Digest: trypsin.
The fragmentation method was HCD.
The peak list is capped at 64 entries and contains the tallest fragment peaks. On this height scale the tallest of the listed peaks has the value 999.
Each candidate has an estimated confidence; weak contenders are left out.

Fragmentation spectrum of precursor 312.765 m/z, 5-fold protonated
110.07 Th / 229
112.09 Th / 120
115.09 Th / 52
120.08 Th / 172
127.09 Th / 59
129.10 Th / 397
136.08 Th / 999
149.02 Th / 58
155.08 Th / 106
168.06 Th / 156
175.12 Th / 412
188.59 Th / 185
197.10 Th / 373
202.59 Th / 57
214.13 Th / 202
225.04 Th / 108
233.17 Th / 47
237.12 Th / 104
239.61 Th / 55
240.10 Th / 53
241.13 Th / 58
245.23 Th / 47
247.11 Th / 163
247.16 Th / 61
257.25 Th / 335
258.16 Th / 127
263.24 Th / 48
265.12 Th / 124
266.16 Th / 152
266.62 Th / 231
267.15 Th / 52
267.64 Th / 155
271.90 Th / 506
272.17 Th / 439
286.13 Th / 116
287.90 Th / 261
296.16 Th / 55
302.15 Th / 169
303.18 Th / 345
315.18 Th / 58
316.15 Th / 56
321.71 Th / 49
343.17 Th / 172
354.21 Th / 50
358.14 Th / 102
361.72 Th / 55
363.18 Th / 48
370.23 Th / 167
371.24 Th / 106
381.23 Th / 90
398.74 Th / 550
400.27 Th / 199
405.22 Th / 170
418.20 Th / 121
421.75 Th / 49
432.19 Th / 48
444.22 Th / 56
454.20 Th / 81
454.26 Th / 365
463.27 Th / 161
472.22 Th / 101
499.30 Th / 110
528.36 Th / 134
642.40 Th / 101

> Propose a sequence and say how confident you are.
GREEYEGPNKKPR
Probability: 0.99
Other possibilities: none in contention

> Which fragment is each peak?
175.12  y1
272.17  y2
400.27  y3
528.36  y4
642.40  y5
321.71  y5^2
370.23  y6^2
247.16  y6^3
398.74  y7^2
266.16  y7^3
463.27  y8^2
214.13  b2
343.17  b3
472.22  b4
361.72  y6-NH3^2
454.26  y8-H2O^2
197.10  b2-NH3
454.20  b4-H2O
315.18  a3
444.22  a4
127.09  int. GP-CO
155.08  int. GP
371.24  int. NKK
112.09  imm(R-NH3)
136.08  imm(Y)

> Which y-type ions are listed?
y1, y2, y3, y4, y5, y6, y7 and y8.

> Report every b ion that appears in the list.
b2, b3 and b4.